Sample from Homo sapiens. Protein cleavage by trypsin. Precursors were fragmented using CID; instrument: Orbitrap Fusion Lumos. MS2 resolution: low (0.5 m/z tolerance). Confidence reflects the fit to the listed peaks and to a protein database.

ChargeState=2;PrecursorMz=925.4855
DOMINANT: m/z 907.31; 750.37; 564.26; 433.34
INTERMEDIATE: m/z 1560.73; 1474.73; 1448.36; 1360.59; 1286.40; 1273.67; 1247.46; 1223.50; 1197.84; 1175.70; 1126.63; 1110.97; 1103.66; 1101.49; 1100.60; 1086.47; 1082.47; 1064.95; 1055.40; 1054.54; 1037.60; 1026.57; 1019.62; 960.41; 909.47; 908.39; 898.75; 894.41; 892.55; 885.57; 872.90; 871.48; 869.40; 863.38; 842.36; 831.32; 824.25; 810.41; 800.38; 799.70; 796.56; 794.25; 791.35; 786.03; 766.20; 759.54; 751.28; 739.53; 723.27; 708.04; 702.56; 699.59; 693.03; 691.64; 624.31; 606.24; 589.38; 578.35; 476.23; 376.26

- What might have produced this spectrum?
  SLSFLFEYIGEMGK(tmt)
Conf.: almost certain, 99%

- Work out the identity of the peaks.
  376.26 y(1); 433.34 y(2); 564.26 y(3); 578.35 y(8) 2+; 750.37 y(5); 751.28 y(5) iso1; 824.25 b(7); 863.38 y(6); 1026.57 y(7); 1082.47 b(9)-H2O; 1100.60 b(9); 1474.73 b(13)

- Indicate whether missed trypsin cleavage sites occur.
  Missed sites: 0.